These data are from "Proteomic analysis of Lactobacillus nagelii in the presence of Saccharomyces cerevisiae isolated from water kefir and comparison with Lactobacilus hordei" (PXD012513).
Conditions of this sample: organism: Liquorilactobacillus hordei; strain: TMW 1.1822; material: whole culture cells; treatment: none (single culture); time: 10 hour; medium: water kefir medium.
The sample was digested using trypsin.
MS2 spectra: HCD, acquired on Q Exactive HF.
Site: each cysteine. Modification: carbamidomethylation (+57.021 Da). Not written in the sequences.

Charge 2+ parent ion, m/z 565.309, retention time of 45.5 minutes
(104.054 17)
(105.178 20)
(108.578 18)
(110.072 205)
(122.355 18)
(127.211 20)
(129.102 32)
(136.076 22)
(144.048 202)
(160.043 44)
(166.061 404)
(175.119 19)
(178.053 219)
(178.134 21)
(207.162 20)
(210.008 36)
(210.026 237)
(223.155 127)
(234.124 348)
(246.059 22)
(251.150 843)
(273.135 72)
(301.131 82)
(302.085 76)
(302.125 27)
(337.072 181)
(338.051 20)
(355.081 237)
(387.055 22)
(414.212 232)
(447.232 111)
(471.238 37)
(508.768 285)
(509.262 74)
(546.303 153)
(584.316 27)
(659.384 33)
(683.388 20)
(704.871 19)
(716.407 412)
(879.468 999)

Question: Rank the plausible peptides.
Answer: IHYGIVGTNR (secure)

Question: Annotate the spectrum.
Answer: 110.072: imm(H), 136.076: imm(Y), 175.119: y1, 223.155: a2, 251.150: b2, 273.135: int. HY-CO, 301.131: int. HY, 414.212: b3, 447.232: y4, 471.238: b4, 508.768: y9²⁺, 546.303: y5, 584.316: b5, 659.384: y6, 683.388: b6, 716.407: y7, 879.468: y8

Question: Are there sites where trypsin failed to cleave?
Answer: Zero missed sites.

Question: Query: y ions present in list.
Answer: y1, y4, y5, y6, y7, y8 and y9.

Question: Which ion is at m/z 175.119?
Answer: m/z 175.119 is y1: the last residue (R), charge 1+.

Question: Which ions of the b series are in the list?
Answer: b2, b3, b4, b5 and b6.